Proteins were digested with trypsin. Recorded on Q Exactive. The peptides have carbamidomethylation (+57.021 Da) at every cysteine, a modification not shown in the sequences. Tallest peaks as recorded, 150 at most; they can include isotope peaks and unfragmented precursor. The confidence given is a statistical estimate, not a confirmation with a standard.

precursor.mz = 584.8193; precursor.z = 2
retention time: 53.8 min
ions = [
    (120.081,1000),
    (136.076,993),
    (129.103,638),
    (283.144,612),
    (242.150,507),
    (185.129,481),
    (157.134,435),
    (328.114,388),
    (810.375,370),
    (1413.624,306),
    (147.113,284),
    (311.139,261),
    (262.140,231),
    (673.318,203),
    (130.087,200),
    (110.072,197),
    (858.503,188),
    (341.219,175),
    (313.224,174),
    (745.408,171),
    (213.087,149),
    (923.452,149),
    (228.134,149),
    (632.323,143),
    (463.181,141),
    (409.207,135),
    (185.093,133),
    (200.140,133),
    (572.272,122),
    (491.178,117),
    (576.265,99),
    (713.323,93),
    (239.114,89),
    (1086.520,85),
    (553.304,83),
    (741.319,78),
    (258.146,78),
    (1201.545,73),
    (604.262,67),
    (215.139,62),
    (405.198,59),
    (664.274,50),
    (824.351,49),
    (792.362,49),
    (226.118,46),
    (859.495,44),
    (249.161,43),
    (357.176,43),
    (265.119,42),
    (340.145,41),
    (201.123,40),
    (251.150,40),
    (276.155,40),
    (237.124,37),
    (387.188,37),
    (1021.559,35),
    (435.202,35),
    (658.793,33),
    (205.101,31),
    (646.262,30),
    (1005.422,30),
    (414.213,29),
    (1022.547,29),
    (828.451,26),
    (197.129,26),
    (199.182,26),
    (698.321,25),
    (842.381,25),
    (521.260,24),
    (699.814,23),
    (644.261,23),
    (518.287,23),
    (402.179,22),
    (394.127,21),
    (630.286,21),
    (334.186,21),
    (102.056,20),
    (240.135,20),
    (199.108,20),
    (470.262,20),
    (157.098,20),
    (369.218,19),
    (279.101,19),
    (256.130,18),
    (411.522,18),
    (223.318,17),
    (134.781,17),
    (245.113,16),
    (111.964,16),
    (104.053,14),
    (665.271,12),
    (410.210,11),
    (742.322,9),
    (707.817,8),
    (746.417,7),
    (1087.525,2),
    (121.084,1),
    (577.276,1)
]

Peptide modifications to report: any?
The answer is no.

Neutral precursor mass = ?
1167.624 Da = 2 × (m/z − 1.00728).

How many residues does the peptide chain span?
Residue count: 9.

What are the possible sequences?
FYLINLEEK (firm)

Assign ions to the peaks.
120.08 [imm(F)] | 136.08 [imm(Y)] | 129.10 [y1-H2O] | 283.14 [a2] | 147.11 [y1] | 311.14 [b2] | 130.09 [y1-NH3] | 745.41 [y6] | 632.32 [y5] | 258.15 [y2-H2O] | 405.20 [y3] | 357.18 [int. NLE] | 276.16 [y2] | 387.19 [y3-H2O] | 1021.56 [y8] | 518.29 [y4] | 102.06 [imm(E)] | 470.26 [int. INLE] | 746.42 [y6 13C] | 121.08 [imm(F) 13C]
Probable co-eluting peptide: IAGVPDDYLHTYFDK/3 at m/z 585.29, with 185.13 [b2] | 242.15 [b3] | 262.14 [y2] | 341.22 [b4] | 409.21 [y3] | 572.27 [y4] | 673.32 [y5] | 810.38 [y6] | 1086.52 [y8] | 1201.55 [y9] | 1413.62 [y11]